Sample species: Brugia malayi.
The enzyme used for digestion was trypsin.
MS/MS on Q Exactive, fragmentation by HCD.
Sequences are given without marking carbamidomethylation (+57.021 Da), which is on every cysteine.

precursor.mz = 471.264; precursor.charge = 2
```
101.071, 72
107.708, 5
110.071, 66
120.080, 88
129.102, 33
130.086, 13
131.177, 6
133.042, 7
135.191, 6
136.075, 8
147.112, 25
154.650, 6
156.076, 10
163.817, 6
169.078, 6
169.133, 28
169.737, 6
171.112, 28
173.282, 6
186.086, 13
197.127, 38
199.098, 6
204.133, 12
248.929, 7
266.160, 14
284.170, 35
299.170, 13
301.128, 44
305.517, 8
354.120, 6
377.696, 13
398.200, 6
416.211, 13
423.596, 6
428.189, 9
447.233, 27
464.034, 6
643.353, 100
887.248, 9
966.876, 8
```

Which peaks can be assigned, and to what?
147.112 [y1]; 284.170 [y2]; 447.233 [y3]; 643.353 [y5]; 171.112 [b2]; 299.170 [b3]; 129.102 [y1-H2O]; 130.086 [y1-NH3]; 266.160 [y2-H2O]; 377.696 [y6-NH3^2]; 101.071 [immonium Q]; 110.071 [immonium H]; 136.075 [immonium Y]

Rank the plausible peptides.
IGQPVYHK
P(correct): 98%

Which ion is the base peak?
It is y5 at m/z 643.353: the last 5 residues (PVYHK), charge 1+.

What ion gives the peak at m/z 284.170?
The peak at m/z 284.170 is assigned to y2, which represents the last 2 residues (HK), charge 1+.